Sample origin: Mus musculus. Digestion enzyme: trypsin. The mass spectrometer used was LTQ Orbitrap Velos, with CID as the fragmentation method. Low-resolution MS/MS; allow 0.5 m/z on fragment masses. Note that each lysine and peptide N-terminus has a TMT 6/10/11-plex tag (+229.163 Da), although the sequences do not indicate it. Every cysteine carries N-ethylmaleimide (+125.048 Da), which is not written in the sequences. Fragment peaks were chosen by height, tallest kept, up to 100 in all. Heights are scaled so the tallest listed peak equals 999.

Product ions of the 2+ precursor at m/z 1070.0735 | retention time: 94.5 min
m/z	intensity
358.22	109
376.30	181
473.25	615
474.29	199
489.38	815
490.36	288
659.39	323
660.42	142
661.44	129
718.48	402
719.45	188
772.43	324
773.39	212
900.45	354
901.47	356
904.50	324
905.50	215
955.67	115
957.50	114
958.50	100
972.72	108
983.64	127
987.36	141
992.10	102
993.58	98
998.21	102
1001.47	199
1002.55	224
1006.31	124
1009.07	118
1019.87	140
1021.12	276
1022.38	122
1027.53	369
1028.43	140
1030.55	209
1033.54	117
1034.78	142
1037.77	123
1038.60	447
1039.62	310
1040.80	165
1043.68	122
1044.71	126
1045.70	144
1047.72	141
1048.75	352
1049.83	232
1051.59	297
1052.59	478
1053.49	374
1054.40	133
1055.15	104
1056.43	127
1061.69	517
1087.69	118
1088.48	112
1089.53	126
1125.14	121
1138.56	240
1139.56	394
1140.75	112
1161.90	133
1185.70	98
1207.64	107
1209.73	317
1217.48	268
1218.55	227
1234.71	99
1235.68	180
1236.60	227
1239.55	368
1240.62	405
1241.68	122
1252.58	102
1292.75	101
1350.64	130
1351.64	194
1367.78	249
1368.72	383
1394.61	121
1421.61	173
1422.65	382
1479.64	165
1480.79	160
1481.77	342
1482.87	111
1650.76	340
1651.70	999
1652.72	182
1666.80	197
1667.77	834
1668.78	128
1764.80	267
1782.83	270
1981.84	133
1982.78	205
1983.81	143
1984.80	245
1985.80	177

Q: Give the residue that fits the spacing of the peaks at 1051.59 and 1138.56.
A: Taking the difference yields 86.97, in agreement with serine (S), residue mass 87.03.

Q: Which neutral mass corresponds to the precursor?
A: Computed: 2138.132 Da. Method: (m/z − 1.00728) × 2.

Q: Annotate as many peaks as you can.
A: 376.30: y1 +K | 489.38: y2 +L | 661.44: y4 +GD | 718.48: y5 +G | 904.50: y6 +W | 1051.59: y7 +F | 1138.56: y8 +S | 1239.55: y9 +T | 1367.78: y10 +Q | 1480.79: y11 +L | 1666.80: y12 +W | 358.22: b1 +Q | 473.25: b2 +D | 659.39: b3 +W | 772.43: b4 +L | 900.45: b5 +Q | 1001.47: b6 +T | 1235.68: b8 +SF | 1421.61: b9 +W | 1650.76: b12 +GGD | 1033.54: y7-H2O | 1350.64: y10-NH3 | 1207.64: a8 | 474.29: b2 isotope | 490.36: y2 isotope | 660.42: b3 isotope | 719.45: y5 isotope | 905.50: y6 isotope

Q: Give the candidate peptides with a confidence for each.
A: QDWLQTSFWGGDLK [99%]

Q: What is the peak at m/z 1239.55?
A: Peak m/z 1239.55 -> y9: the last 9 residues (TSFWGGDLK), charge 1+.

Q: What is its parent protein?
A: Dipeptidyl peptidase 2 (Dpp7, Q9ET22), residues 402 to 415.